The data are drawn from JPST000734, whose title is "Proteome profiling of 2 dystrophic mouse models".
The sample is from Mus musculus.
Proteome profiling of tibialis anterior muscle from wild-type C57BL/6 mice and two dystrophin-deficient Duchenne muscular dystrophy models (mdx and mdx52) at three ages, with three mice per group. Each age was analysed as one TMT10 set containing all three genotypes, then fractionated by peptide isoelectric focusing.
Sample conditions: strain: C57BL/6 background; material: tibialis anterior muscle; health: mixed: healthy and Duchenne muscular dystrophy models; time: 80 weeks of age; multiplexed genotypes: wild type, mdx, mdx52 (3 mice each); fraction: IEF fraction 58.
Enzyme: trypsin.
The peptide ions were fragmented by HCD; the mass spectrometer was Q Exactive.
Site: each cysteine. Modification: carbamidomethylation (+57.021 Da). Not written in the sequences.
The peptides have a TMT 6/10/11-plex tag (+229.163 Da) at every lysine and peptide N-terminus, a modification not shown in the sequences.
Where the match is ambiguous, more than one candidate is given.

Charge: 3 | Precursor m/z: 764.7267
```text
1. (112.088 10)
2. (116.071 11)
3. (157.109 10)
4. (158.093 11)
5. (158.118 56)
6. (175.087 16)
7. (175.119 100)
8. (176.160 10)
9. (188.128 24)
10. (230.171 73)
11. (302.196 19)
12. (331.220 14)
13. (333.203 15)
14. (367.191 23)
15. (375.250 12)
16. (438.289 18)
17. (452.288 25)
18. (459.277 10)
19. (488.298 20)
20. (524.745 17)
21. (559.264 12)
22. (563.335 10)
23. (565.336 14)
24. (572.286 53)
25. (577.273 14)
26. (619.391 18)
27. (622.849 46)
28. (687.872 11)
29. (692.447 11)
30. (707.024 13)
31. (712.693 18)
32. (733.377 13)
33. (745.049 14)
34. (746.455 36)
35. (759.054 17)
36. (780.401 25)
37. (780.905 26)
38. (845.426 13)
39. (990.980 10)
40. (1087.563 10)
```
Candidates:
#1 TQSKPEDEADEW(+15.99)ARR (60%)
#2 something else (40%)
Peak labels: 112.088 -> R-NH3 immonium, 157.109 -> y1-H2O, 158.093 -> y1-NH3, 175.119 -> y1, 230.171 -> whole tag, 331.220 -> b1, 367.191 -> y5 2+, 452.288 -> b4 2+, 459.277 -> b2, 524.745 -> y8 2+, 559.264 -> internal EW(+15.99)AR, 565.336 -> b6 2+, 622.849 -> b7 2+, 733.377 -> y5, 759.054 -> precursor-NH3 3+, 780.401 -> b10 2+, 780.905 -> b10 2+ isotope